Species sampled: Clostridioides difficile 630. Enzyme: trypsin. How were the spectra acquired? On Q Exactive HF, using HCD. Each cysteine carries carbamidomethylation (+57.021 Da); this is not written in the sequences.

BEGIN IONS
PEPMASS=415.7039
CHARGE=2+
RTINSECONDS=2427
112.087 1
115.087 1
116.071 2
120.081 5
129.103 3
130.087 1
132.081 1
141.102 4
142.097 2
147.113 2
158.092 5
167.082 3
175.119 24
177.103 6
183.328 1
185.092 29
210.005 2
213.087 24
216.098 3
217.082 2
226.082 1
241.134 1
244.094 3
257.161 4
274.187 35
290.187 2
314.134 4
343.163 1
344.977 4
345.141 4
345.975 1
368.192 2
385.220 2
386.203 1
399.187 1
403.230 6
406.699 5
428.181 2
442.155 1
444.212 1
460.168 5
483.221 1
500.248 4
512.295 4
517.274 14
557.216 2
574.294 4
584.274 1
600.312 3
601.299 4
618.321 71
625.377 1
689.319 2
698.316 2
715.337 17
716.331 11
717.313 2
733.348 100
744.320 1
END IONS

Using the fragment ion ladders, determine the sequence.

Neutral precursor mass: 829.393 Da, from m/z 415.7039 at charge 2+.

For the y series, read from the C-terminus and start from water plus a proton (19.018):
y1 175.119: +156.101 = R
y2 274.187: +99.068 = V
y3 403.230: +129.043 = E
y4 517.274: +114.044 = N
y5 618.321: +101.047 = T
y6 733.348: +115.027 = D
Last y ion to MH+: 97.05 = P

b ladder, starting at 1.007 for a proton, read from the N-terminus:
b2 213.087: +212.080 = maybe D + P; order not shown
b3 314.134: +101.047 = T
b4 428.181: +114.047 = N
b5 557.216: +129.035 = E
Subtracting water and the last b ion from MH+: 255.17 = maybe R + V; order not shown

We match the spectrum to PDTNEVR, calculated mass 829.393 Da.

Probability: 99%
Labelled peaks:
- imm(R-NH3), 112.087
- y1-NH3, 158.092
- y1, 175.119
- a2, 185.092
- b2, 213.087
- TN internal, 216.098
- DT internal, 217.082
- NE-H2O internal, 226.082
- NE internal, 244.094
- y2-NH3, 257.161
- y2, 274.187
- b3, 314.134
- NEV internal, 343.163
- TNE internal, 345.141
- y3-H2O, 385.220
- y3-NH3, 386.203
- y3, 403.230
- precursor-H2O++, 406.699
- b4, 428.181
- TNEV internal, 444.212
- DTNE internal, 460.168
- y4-NH3, 500.248
- y4, 517.274
- b5, 557.216
- y5-H2O, 600.312
- y5-NH3, 601.299
- y5, 618.321
- y6-H2O, 715.337
- y6, 733.348